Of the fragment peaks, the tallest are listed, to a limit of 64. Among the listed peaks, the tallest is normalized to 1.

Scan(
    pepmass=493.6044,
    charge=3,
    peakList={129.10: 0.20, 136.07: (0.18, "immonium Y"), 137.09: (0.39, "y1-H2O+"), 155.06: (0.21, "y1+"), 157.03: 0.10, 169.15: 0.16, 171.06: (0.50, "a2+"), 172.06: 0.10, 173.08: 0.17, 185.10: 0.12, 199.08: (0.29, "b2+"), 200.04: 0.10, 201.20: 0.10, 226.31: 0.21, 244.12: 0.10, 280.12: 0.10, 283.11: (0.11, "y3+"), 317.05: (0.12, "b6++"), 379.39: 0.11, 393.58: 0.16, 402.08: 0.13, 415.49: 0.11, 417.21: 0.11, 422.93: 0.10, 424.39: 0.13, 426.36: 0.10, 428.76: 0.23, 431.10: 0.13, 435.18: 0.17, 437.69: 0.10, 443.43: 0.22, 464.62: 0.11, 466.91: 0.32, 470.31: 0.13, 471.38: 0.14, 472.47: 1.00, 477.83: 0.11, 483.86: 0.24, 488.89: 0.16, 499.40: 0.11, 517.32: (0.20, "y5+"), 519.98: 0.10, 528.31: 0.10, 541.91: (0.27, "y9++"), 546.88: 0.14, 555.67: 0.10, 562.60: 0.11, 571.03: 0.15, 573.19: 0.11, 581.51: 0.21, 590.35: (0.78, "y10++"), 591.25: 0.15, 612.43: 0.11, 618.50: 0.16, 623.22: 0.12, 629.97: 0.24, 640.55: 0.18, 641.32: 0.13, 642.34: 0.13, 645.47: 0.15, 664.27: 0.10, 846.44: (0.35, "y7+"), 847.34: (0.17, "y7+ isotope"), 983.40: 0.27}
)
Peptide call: TPTPVHYR[+10.0083]PHGAK[+8.0142]
Est. probability: 99%
Precursor error: +0.3 ppm
Bond coverage: 7 of 12
Species: Homo sapiens
Measured neutral mass: 1477.791 Da

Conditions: Taxonomy: Homo sapiens. Instrument used: Orbitrap Fusion. Fragment m/z values are accurate only to about 0.5.